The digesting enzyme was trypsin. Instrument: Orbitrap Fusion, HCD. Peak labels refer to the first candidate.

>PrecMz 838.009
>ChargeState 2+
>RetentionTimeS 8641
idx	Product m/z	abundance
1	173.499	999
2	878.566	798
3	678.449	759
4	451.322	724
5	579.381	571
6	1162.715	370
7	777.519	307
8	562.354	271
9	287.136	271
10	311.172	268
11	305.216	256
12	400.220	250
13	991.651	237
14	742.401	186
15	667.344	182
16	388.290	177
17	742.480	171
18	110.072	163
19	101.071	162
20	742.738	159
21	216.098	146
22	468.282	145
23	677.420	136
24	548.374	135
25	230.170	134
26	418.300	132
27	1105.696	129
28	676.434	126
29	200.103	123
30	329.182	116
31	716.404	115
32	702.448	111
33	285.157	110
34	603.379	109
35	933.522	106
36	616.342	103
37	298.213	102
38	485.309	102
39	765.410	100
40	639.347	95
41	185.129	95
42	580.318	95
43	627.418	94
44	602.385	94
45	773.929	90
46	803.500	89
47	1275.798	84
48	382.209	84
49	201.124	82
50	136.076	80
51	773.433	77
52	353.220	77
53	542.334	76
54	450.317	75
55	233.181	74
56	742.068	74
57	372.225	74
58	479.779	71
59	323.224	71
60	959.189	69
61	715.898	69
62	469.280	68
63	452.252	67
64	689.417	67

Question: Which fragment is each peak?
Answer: 101.07: Q immonium, 185.13: internal AL, 200.10: internal QA, 201.12: b2, 216.10: internal SQ, 285.16: internal LGN, 287.14: internal SQA, 305.22: cleaved tag, 311.17: b3-18, 329.18: b3, 372.23: a4, 382.21: b4-18, 400.22: b4, 451.32: y1, 562.35: y2-17, 579.38: y2, 667.34: b7-17, 678.45: y3, 777.52: y4, 878.57: y5, 991.65: y6, 1105.70: y7, 1162.72: y8, 1275.80: y9

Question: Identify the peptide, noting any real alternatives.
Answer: LSQALGNITVVQK(tmtpro) [99%]

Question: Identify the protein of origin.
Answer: ATP-dependent (S)-NAD(P)H-hydrate dehydratase (Naxd, Q9CZ42), residues 230 to 242.